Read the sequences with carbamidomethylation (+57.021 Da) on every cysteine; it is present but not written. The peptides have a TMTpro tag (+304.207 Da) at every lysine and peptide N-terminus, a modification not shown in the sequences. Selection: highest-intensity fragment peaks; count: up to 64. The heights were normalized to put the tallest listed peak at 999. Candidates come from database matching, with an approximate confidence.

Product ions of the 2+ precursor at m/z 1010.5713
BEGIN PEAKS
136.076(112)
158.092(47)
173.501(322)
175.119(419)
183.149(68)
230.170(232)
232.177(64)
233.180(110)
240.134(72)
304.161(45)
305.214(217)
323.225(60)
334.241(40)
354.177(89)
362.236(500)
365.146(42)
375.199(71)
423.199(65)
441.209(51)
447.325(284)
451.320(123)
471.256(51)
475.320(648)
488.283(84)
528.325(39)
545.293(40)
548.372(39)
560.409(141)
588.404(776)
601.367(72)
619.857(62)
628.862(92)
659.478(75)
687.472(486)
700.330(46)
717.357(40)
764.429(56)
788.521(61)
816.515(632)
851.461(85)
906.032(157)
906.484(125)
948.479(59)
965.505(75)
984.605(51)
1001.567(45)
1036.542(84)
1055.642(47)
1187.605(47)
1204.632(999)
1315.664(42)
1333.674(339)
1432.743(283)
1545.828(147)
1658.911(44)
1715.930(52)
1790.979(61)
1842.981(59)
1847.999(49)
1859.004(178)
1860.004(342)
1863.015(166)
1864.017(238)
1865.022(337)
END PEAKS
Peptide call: GLLVEPAANSYLLAER (confidence 0.99)
PTMs: only the fixed ones | Elemental formula: C85[13C]7H151N21[15N]2O27 | Precursor mass error: -2.2 ppm | Backbone bonds with an ion: 14 of 15 | Species: Rattus norvegicus | Precursor neutral mass: 2019.128 Da | Residues whose order the peaks leave open: P6-A7
Assignments:
y1 175.119
y2 304.161
y3 375.199
y4 488.283
y5 601.367
y6 764.429
y7 851.461
y8 965.505
y9 1036.542
y11 1204.632
y12 1333.674
y13 1432.743
y14 1545.828
y15 1658.911
b1 362.236
b2 475.320
b3 588.404
b4 687.472
b5 816.515
b7 984.605
b8 1055.642
y1-NH3 158.092
y4-NH3 471.256
y8-NH3 948.479
y10-H2O^2+ 545.293
y11-NH3 1187.605
y12-H2O 1315.664
a1 334.241
a2 447.325
a3 560.409
a4 659.478
a5 788.521
precursor-H2O^2+ 1001.567
internal PAA 240.134
internal PAAN 354.177
internal NSY 365.146
internal PAANS 441.209
Imm-Y 136.076
cleaved tag 305.214

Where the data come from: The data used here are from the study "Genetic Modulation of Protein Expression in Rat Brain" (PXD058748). Origin (species): Rattus norvegicus. Conditions of this sample: material: whole brain. Digestion enzyme: trypsin. The instrument was Orbitrap Fusion, and the fragmentation method was HCD.